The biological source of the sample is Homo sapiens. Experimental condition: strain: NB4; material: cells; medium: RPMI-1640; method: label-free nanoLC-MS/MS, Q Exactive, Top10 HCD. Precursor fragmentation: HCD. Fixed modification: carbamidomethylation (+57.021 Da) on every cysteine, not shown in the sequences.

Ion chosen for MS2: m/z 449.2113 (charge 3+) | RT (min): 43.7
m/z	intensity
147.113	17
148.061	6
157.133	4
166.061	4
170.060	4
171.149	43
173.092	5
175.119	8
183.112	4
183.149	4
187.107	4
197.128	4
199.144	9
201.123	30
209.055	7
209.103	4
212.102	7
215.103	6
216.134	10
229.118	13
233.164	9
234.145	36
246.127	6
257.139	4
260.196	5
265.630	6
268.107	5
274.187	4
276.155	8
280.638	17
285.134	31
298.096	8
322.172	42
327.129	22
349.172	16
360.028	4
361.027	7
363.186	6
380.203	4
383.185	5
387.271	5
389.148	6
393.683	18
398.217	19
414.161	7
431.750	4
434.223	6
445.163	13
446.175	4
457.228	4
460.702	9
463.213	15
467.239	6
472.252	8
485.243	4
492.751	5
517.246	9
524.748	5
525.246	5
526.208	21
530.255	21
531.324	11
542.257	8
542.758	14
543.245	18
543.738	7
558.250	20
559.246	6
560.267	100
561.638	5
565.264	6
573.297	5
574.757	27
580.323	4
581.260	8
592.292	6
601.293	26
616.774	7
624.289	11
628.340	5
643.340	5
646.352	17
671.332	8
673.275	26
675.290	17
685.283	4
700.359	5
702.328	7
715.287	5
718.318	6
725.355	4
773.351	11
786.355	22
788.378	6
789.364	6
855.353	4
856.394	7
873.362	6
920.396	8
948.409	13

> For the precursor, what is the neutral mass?
A neutral mass of 1344.612 Da follows from (m/z − 1.00728) × 3.

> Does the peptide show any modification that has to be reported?
No, none to report.

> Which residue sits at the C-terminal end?
Lysine [K].

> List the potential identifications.
LFHCIDPNDSK
Reliability: 99%
Other contenders: none close

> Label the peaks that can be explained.
y1 147.113
y2 234.145
y3 349.172
y4 463.213
y5 560.267
y5 2+ 280.638
y6 675.290
y7 788.378
y8 948.409
y10 2+ 616.774
b3 398.217
b4 558.250
b5 671.332
b6 786.355
b6 2+ 393.683
y2-H2O 216.134
y5-H2O 542.257
b3-H2O 380.203
a2 233.164
a4 530.255
a5 643.340
DPN internal 327.129
CID internal 389.148
PNDS internal 414.161
FHC internal 445.163
HCID internal 526.208

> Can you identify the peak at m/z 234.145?
That peak, m/z 234.145, is y2: the last 2 residues (SK), charge 1+.

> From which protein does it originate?
Prostaglandin E synthase 3 (PTGES3, Q15185), residues 55 to 65.

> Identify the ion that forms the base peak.
That peak, m/z 560.267, is y5: the last 5 residues (PNDSK), charge 1+.

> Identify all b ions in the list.
b3, b4, b5 and b6.